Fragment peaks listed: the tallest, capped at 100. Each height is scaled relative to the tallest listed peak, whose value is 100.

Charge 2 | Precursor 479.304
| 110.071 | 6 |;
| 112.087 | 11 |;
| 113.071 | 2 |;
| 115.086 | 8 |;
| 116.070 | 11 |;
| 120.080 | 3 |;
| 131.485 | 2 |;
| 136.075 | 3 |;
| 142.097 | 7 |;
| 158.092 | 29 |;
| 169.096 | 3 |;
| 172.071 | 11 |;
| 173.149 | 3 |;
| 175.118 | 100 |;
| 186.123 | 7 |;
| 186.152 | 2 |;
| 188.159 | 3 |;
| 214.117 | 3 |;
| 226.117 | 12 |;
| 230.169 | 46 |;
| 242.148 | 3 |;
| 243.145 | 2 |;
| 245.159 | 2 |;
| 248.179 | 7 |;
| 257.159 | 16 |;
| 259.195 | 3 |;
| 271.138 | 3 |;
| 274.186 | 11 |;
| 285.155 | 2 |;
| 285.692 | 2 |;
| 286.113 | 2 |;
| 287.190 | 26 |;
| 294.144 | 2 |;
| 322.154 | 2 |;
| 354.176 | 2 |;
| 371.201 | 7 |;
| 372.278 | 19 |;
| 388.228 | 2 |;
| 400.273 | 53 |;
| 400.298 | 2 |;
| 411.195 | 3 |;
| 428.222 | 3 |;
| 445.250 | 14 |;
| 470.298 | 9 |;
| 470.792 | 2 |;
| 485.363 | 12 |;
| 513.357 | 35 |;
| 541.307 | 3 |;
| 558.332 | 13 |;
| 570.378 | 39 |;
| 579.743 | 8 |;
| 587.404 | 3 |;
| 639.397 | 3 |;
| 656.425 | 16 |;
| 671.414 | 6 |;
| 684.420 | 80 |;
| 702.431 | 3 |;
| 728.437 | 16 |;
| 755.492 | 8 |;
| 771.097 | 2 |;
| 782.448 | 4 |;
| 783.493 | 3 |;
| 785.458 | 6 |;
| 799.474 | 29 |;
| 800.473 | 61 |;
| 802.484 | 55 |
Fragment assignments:
- 112.087: R-NH3 immonium
- 158.092: y1-NH3
- 172.071: int GN
- 175.118: y1
- 186.123: int NV-CO
- 214.117: int NV
- 230.169: tag ion
- 257.159: y2-NH3
- 259.195: a1
- 271.138: int GNV
- 274.186: y2
- 285.155: int IGN
- 287.190: b1
- 371.201: y3-NH3
- 372.278: a2
- 388.228: y3
- 400.273: b2
- 428.222: y4-NH3
- 445.250: y4
- 470.298: prec-H2O++
- 470.792: prec-NH3++
- 485.363: a3
- 513.357: b3
- 541.307: y5-NH3
- 558.332: y5
- 570.378: b4
- 656.425: a5
- 671.414: y6
- 684.420: b5
- 755.492: a6
- 783.493: b6
Interpretation: (tmt)-GLIGNVR
ID confidence: 0.99
Next best: none found
Modifications: a TMT 6/10/11-plex tag on the N-terminus | Elemental formula: C39[13C]4H77N12[15N]O11 | Explained intensity: 68% | Source protein: Nuclear receptor subfamily 2 group C member 1 (Nr2c1, Q505F1) | Position in protein: 559-565 | Taxon: Mus musculus | Measured neutral mass: 956.593 Da | Order taken from the database: none

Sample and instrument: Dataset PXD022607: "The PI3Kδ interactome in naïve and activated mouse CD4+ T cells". Species sampled: Mus musculus. The sample: material: CD4+ T cell blasts; extract: streptavidin affinity purification; mixed: p110δ-AviTag vs control pull-down, unstimulated vs TCR-stimulated. The proteins underwent trypsin digestion. The peptide ions were fragmented by HCD; the mass spectrometer was Q Exactive Plus.